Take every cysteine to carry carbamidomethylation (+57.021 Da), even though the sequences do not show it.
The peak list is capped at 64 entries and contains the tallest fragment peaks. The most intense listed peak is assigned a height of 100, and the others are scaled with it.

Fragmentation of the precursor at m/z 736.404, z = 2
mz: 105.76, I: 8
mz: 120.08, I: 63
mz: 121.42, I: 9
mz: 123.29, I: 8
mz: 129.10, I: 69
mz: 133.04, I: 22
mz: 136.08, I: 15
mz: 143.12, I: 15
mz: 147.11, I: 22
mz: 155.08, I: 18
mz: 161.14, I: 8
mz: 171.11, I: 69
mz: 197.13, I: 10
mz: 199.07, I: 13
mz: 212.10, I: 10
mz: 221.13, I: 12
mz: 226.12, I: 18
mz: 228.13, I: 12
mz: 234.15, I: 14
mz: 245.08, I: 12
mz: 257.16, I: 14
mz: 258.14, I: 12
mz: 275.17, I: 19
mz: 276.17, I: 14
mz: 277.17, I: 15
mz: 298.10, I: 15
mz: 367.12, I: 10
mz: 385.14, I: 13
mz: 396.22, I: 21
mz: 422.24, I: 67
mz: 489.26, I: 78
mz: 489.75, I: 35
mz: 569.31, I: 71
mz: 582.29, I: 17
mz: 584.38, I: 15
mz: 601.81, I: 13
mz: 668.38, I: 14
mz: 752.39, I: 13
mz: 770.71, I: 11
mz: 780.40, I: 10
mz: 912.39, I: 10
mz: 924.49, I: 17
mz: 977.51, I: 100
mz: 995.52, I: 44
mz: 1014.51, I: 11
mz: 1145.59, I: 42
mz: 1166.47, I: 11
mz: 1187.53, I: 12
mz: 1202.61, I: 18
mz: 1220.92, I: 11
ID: VAVGPAPQAVFSNSK (99%)
Share of listed intensity explained: 49% | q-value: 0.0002 | Protein match: Beta-galactoside alpha-2,6-sialyltransferase 1 (St6gal1, Q64685) | Location: 51-65 | Taxon: Mus musculus
Peaks accounted for: 120.08 (Imm-F), 129.10 (y_1-H2O+), 143.12 (a_2+), 147.11 (y_1+), 171.11 (b_2+), 226.12 (int GPA), 228.13 (int AVG), 234.15 (y_2+), 396.22 (int PQAV), 489.26 (y_9++), 582.29 (y_5+), 601.81 (y_12++), 752.39 (y_7+), 977.51 (y_9+), 1145.59 (y_11+), 1202.61 (y_12+)
Probably mixed in: EDACAQQVFFQK, 2+, precursor 735.84. Ions: 245.08 (b_2+), 275.17 (y_2+), 422.24 (y_3+), 569.31 (y_4+), 668.38 (y_5+), 924.49 (y_7+)

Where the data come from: Sampled organism(s): Mus musculus. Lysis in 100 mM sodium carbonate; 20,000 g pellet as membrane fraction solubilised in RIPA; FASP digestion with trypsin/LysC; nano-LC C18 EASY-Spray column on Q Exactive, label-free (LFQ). Recorded for this sample: strain: RENCA; tumor type: renal cancer; extract: membrane-enriched fraction. Proteolysis was carried out with trypsin. The instrument was Q Exactive, and the fragmentation method was HCD.